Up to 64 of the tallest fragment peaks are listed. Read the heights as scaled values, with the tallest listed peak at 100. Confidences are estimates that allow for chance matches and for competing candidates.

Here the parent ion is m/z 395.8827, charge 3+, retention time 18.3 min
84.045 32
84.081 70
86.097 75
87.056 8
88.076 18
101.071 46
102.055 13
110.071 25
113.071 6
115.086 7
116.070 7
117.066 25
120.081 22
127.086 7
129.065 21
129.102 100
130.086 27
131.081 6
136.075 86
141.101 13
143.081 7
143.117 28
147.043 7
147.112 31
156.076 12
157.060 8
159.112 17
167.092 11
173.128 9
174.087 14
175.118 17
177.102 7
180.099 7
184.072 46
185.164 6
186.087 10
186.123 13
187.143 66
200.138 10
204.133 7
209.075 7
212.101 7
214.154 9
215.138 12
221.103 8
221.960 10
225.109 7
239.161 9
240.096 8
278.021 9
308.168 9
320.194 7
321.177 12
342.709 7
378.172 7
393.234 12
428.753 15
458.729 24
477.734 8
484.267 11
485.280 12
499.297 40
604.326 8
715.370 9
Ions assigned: {"y1": 175.118, "y4": 499.297, "y7^2": 393.234, "y8^2": 428.753, "y9-NH3^2": 484.267, "b2-H2O": 184.072, "a1": 117.066, "a2": 174.087, "imm Q-NH3": 84.045, "imm K-NH3": 84.081, "imm L/I": 86.097, "imm N": 87.056, "imm Q": 101.071}
Best hit: [+57.0215]-SGQASAKPNLR (40%)
Precursor neutral mass: 1184.626 Da

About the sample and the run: Recorded for this sample: material: liver. Cleavage enzyme: trypsin. MS/MS fragmentation: HCD.